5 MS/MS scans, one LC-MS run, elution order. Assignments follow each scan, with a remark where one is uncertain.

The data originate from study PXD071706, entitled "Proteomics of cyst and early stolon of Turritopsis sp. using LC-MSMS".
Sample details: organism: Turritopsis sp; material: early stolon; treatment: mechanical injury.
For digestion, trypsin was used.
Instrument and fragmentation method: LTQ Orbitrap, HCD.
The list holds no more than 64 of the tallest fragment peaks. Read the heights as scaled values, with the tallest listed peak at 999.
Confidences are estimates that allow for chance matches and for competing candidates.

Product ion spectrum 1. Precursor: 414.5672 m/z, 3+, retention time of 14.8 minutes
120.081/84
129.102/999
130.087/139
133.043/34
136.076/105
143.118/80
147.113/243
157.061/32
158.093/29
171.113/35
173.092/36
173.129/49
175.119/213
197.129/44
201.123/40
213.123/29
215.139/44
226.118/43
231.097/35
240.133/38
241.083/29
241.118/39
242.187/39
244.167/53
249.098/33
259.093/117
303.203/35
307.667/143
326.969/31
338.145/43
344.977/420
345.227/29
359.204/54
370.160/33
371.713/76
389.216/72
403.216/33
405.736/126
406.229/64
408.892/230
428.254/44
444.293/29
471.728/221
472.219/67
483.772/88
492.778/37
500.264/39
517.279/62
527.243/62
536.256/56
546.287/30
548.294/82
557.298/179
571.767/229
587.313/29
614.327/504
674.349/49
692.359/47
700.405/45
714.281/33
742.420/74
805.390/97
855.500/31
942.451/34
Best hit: KEQ(deam)IKPQVDR
Probability: 0.99
Theoretical neutral mass: 1240.6776 Da; Cleavages seen: 8 of 9
Marked peaks:
120.081/84 = n/a
129.102/999 = n/a
130.087/139 = n/a
133.043/34 = n/a
136.076/105 = n/a
143.118/80 = n/a
147.113/243 = n/a
157.061/32 = n/a
158.093/29 = y1-NH3
171.113/35 = n/a
173.092/36 = n/a
173.129/49 = n/a
175.119/213 = y1
197.129/44 = n/a
201.123/40 = n/a
213.123/29 = n/a
215.139/44 = n/a
226.118/43 = n/a
231.097/35 = n/a
240.133/38 = b2-H2O
241.083/29 = n/a
241.118/39 = b2-NH3
242.187/39 = n/a
244.167/53 = n/a
249.098/33 = n/a
259.093/117 = n/a
303.203/35 = n/a
307.667/143 = y5^2
326.969/31 = n/a
338.145/43 = n/a
344.977/420 = n/a
345.227/29 = n/a
359.204/54 = n/a
370.160/33 = b3-NH3
371.713/76 = y6^2
389.216/72 = y3
403.216/33 = n/a
405.736/126 = n/a
406.229/64 = n/a
408.892/230 = p-NH3^3
428.254/44 = y7^2
444.293/29 = n/a
471.728/221 = n/a
472.219/67 = n/a
483.772/88 = y8-H2O^2
492.778/37 = y8^2
500.264/39 = b4
517.279/62 = y4
527.243/62 = n/a
536.256/56 = n/a
546.287/30 = n/a
548.294/82 = y9-H2O^2
557.298/179 = y9^2
571.767/229 = n/a
587.313/29 = n/a
614.327/504 = y5
674.349/49 = n/a
692.359/47 = n/a
700.405/45 = n/a
714.281/33 = n/a
742.420/74 = y6
805.390/97 = n/a
855.500/31 = y7
942.451/34 = n/a

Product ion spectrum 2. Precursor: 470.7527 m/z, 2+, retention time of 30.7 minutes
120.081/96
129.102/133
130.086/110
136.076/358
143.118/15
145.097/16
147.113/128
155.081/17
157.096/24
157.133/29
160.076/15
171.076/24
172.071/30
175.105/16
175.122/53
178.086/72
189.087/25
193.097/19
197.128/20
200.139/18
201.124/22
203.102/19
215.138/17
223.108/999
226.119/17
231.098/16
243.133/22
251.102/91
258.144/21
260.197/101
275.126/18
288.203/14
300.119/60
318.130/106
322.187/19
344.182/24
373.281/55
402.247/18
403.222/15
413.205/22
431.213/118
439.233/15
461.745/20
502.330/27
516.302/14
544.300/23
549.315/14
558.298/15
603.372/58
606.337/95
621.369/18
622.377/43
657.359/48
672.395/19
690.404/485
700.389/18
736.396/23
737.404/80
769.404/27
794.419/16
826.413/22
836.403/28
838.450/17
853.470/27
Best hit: no reliable match

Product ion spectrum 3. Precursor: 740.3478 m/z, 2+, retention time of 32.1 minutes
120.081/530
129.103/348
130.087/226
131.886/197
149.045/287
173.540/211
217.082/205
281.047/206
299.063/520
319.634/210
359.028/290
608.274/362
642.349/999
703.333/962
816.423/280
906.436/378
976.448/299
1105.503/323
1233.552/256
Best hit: VFQEC(cam)LPNSTER
Probability: 0.90
Theoretical neutral mass: 1478.6824 Da; Cleavages seen: 5 of 11
Marked peaks:
120.081/530 = immonium F
129.103/348 = n/a
130.087/226 = n/a
131.886/197 = n/a
149.045/287 = n/a
173.540/211 = n/a
217.082/205 = n/a
281.047/206 = n/a
299.063/520 = n/a
319.634/210 = n/a
359.028/290 = n/a
608.274/362 = y10-H2O^2
642.349/999 = n/a
703.333/962 = y6
816.423/280 = y7
906.436/378 = n/a
976.448/299 = y8
1105.503/323 = y9
1233.552/256 = y10

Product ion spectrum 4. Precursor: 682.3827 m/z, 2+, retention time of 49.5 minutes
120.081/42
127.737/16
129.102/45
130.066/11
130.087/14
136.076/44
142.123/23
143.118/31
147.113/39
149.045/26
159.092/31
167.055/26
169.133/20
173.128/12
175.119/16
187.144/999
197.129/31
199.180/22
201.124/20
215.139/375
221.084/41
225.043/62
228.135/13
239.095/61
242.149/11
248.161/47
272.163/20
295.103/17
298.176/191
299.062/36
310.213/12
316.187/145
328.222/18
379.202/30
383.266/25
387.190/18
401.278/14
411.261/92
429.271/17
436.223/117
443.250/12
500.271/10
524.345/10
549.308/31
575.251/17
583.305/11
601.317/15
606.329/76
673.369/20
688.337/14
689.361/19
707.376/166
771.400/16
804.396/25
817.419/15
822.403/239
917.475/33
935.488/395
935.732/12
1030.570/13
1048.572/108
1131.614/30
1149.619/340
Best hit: no peptide assigned

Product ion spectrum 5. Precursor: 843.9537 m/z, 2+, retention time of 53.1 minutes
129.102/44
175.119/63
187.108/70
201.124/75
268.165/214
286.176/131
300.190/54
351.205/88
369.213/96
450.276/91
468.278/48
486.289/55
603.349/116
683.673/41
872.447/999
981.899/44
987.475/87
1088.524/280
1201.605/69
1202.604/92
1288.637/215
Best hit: SVVSLLSESYNPHVR
Probability: 0.85
Theoretical neutral mass: 1685.8737 Da; Cleavages seen: 6 of 14
Marked peaks:
129.102/44 = n/a
175.119/63 = y1
187.108/70 = b2
201.124/75 = int(SL)
268.165/214 = b3-H2O
286.176/131 = b3
300.190/54 = int(VSL)
351.205/88 = n/a
369.213/96 = n/a
450.276/91 = n/a
468.278/48 = b5-H2O
486.289/55 = b5
603.349/116 = n/a
683.673/41 = n/a
872.447/999 = y7
981.899/44 = n/a
987.475/87 = n/a
1088.524/280 = y9
1201.605/69 = y10
1202.604/92 = y10 iso1
1288.637/215 = n/a